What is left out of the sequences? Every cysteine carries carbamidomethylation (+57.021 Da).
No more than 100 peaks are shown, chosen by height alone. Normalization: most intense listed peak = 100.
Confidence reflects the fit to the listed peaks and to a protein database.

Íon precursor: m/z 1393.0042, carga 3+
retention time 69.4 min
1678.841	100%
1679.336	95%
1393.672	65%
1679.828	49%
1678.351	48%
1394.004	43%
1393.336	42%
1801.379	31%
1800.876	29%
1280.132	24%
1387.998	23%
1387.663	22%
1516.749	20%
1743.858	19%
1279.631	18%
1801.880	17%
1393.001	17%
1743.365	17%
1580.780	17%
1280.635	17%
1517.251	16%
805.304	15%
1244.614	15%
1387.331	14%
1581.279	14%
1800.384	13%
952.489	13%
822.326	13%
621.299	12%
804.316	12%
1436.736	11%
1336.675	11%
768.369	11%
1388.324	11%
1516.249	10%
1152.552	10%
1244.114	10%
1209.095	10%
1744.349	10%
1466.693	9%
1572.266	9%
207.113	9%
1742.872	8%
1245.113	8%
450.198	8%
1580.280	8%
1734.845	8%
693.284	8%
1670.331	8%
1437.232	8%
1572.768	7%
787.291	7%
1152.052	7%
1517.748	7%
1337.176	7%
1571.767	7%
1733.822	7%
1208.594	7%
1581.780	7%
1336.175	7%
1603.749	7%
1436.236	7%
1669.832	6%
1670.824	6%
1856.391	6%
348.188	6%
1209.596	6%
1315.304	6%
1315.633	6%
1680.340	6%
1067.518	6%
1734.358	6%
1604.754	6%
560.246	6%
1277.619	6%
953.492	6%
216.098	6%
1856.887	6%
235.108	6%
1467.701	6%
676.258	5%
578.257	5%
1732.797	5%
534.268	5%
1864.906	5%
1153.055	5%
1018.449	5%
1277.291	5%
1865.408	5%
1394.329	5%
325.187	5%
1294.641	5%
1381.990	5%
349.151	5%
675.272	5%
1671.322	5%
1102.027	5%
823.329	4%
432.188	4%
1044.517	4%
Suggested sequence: SFNTQDEPVQCSLIAALTDIQIEHGDQVDALFSWNSK, 99%
Precursor error: +3.9 ppm
Matched intensity: 93%
Protein: Condensin complex subunit capg-1 (capg-1, G5EFJ4)
Matched peaks:
* 348.19 = y3+
* 534.27 = y4+
* 621.30 = y5+
* 768.37 = y6+
* 952.49 = y8+
* 1067.52 = y9+
* 1294.64 = y11+
* 1466.69 = y13+
* 1603.75 = y14+
* 1732.80 = y15+
* 1152.05 = y20++
* 1208.59 = y21++
* 1244.11 = y22++
* 1279.63 = y23++
* 1336.18 = y24++
* 1436.24 = y26++
* 1516.25 = y27++
* 1580.28 = y28++
* 1678.35 = y30++
* 1742.87 = y31++
* 1800.38 = y32++
* 235.11 = b2+
* 349.15 = b3+
* 450.20 = b4+
* 578.26 = b5+
* 693.28 = b6+
* 822.33 = b7+
* 1018.45 = b9+
* 1571.77 = y28-NH3++
* 1669.83 = y30-NH3++
* 1734.36 = y31-NH3++
* 432.19 = b4-H2O+
* 560.25 = b5-H2O+
* 675.27 = b6-H2O+
* 676.26 = b6-NH3+
* 804.32 = b7-H2O+
* 805.30 = b7-NH3+
* 207.11 = a2+
* 1387.33 = parent-NH3+++
* 1393.00 = parent+++
* 216.10 = internal NT
* 325.19 = internal PVQ
* 823.33 = b7+ isotope
* 953.49 = y8+ isotope
* 1152.55 = y20++ isotope
* 1153.06 = y20++ 2nd isotope
* 1209.10 = y21++ isotope
* 1209.60 = y21++ 2nd isotope
* 1244.61 = y22++ isotope
* 1245.11 = y22++ 2nd isotope
* 1280.13 = y23++ isotope
* 1280.64 = y23++ 2nd isotope
* 1336.68 = y24++ isotope
* 1337.18 = y24++ 2nd isotope
* 1387.66 = parent-NH3+++ isotope
* 1388.00 = parent-NH3+++ 2nd isotope
* 1388.32 = parent-NH3+++ 3rd isotope
* 1393.34 = parent+++ isotope
* 1393.67 = parent+++ 2nd isotope
* 1394.00 = parent+++ 3rd isotope
* 1436.74 = y26++ isotope
* 1437.23 = y26++ 2nd isotope
* 1467.70 = y13+ isotope
* 1516.75 = y27++ isotope
* 1517.25 = y27++ 2nd isotope
* 1517.75 = y27++ 3rd isotope
* 1572.27 = y28-NH3++ isotope
* 1572.77 = y28-NH3++ 2nd isotope
* 1580.78 = y28++ isotope
* 1581.28 = y28++ 2nd isotope
* 1581.78 = y28++ 3rd isotope
* 1604.75 = y14+ isotope
* 1670.33 = y30-NH3++ isotope
* 1670.82 = y30-NH3++ 2nd isotope
* 1671.32 = y30-NH3++ 3rd isotope
* 1678.84 = y30++ isotope
* 1679.34 = y30++ 2nd isotope
* 1679.83 = y30++ 3rd isotope
* 1743.37 = y31++ isotope
* 1743.86 = y31++ 2nd isotope
* 1744.35 = y31++ 3rd isotope
* 1800.88 = y32++ isotope
* 1801.38 = y32++ 2nd isotope
* 1801.88 = y32++ 3rd isotope

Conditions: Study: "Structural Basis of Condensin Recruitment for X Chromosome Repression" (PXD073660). Species: Caenorhabditis elegans. Recombinant proteins cross-linked with 0.5 mM BS3, cross-linked bands excised from SDS-PAGE, in-gel trypsin digest; Vanquish Neo with 50 cm µPAC Neo column, 60 min gradient; Orbitrap Ascend DDA, stepped HCD. Recorded for this sample: treatment: BS3 cross-linking; dose: 0.5 mM BS3; extract: in-gel trypsin digest of cross-linked bands. Peptides were generated by digestion with trypsin. The data come from Orbitrap Ascend.